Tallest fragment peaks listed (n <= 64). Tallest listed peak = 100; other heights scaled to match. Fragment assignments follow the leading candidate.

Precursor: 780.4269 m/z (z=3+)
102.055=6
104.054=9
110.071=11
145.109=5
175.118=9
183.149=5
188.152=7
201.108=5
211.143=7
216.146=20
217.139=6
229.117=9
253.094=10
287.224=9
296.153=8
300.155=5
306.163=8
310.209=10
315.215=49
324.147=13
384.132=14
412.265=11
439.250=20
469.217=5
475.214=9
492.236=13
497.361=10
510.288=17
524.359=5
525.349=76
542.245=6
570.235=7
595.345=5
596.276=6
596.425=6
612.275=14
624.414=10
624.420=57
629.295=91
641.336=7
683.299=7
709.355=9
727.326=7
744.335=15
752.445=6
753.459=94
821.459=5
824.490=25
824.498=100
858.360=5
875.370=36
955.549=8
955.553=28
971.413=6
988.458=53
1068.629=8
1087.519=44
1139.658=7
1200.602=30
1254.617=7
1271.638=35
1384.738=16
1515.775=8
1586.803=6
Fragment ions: {"824.50": "b7", "753.46": "b6", "629.30": "y4", "525.35": "b4", "624.42": "b5", "988.46": "y7", "315.22": "b2", "1087.52": "y8", "875.37": "y6", "1271.64": "y10", "1200.60": "y9", "216.15": "b1", "1384.74": "y11", "744.34": "y5", "384.13": "internal MDH", "612.28": "y4-17", "324.15": "internal HW", "492.24": "y3", "412.27": "b3", "110.07": "imm(H)", "497.36": "a4", "253.09": "internal DH", "287.22": "a2", "175.12": "y1", "104.05": "imm(M)", "475.21": "y3-17", "229.12": "internal VE", "296.15": "internal HW-28", "955.55": "b8", "1515.78": "y12", "306.16": "y2", "1068.63": "b9", "211.14": "internal PI", "1139.66": "b10", "1254.62": "y10-17", "641.34": "internal PIVEAM", "188.15": "a1", "102.06": "imm(E)", "1586.80": "y13", "596.43": "a5", "971.41": "y7-17", "145.11": "cleaved tag", "183.15": "internal PI-28", "300.16": "internal VEA"}
Leading candidate: [iTRAQ4plex]-AVPIVEAMLALVIMDHWMR
Probability: 99%
PTMs: an iTRAQ 4-plex tag on the N-terminus
Elemental formula: C104[13C]3H175N26[15N]O25S3
Theoretical neutral mass: 2338.2486 Da
Error: +4.4 ppm
Bond coverage: 18 of 18
Source protein: Chorismate synthase (aroC, B5EJT1)

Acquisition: Taxon: Acidithiobacillus ferrooxidans ATCC 53993. Experimental condition: strain: ATCC 53993; material: cells; itraq mix: control (114), adapted to 100 mM CdSO4 (115), 60 min shock in 75 mM CdSO4 (116). The protease here was trypsin. Source instrument: TripleTOF 5600.